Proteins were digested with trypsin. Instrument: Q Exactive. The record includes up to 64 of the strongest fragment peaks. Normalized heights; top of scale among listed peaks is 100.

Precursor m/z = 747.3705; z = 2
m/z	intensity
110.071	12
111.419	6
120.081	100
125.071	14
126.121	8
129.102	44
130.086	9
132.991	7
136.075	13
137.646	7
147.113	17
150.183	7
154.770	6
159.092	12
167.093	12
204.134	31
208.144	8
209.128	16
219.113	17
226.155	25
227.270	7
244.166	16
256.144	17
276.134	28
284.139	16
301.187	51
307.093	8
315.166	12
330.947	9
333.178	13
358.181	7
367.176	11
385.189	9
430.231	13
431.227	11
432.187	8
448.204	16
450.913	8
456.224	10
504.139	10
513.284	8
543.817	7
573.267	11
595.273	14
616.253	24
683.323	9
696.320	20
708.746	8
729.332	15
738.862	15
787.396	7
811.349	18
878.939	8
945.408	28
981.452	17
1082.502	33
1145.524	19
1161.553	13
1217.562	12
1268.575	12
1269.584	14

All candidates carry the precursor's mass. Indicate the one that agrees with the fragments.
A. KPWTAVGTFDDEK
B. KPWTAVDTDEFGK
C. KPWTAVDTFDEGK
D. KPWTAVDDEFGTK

Result: C, KPWTAVDTFDEGK.

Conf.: 99%
Peak labels: {"120.081": "imm(F)", "129.102": "y1-H2O", "130.086": "y1-NH3", "147.113": "y1", "159.092": "imm(W)", "204.134": "y2", "208.144": "b2-H2O", "209.128": "b2-NH3", "226.155": "b2", "256.144": "internal PW-CO", "284.139": "internal PW", "315.166": "y3-H2O", "333.178": "y3", "367.176": "internal PWT-H2O", "385.189": "internal PWT", "448.204": "y4", "456.224": "internal PWTA", "513.284": "b4", "595.273": "y5", "683.323": "y12++", "696.320": "y6", "738.862": "p-NH3++", "811.349": "y7", "981.452": "y9", "1082.502": "y10", "1161.553": "b10", "1268.575": "y11", "1269.584": "y11 iso1"}